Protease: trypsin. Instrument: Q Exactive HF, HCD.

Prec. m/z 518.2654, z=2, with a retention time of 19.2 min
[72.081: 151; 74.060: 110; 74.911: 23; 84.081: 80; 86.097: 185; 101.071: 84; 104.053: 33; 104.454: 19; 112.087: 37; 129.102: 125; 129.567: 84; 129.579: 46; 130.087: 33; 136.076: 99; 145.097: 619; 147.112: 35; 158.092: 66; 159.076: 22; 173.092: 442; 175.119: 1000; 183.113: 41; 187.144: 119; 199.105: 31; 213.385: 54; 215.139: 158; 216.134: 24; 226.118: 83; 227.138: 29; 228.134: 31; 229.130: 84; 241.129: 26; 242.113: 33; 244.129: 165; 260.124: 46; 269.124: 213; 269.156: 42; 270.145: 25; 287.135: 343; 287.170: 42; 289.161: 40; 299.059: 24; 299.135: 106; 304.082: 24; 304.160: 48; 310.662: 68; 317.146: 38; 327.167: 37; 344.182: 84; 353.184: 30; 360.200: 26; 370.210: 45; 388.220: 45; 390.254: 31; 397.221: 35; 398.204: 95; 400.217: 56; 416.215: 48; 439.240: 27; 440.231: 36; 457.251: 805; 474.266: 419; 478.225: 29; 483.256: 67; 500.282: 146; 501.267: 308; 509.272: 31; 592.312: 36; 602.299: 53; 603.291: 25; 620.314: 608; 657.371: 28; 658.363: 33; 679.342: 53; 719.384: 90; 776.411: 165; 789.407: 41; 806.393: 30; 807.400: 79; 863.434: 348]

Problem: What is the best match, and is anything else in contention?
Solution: TASGVYPAGGR, probability 0.99

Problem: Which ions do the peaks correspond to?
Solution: 175.12 y1, 457.25 y5, 145.10 a2, 620.31 y6, 173.09 b2, 863.43 y9, 244.13 SGV internal, 776.41 y8, 72.08 immonium V, 74.06 a1, 299.14 b4-H2O, 136.08 immonium Y, 398.20 b5-H2O, 719.38 y7, 229.13 y5 2+, 226.12 PAG internal, 310.66 y6 2+, 158.09 y1-NH3, 416.22 b5, 260.12 b3, 388.22 a5, 289.16 y3, 317.15 b4, 112.09 immonium R-NH3, 242.11 b3-H2O, 360.20 y4, 603.29 y6-NH3, 159.08 AS internal

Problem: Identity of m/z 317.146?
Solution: The signal at m/z 317.146 is annotated b4: the first 4 residues (TASG), charge 1+.

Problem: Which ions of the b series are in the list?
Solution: b2, b3, b4 and b5.

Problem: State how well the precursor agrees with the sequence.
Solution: Expected m/z 518.2645; deviation +1.7 ppm.

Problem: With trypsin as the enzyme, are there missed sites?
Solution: Missed cleavages: none.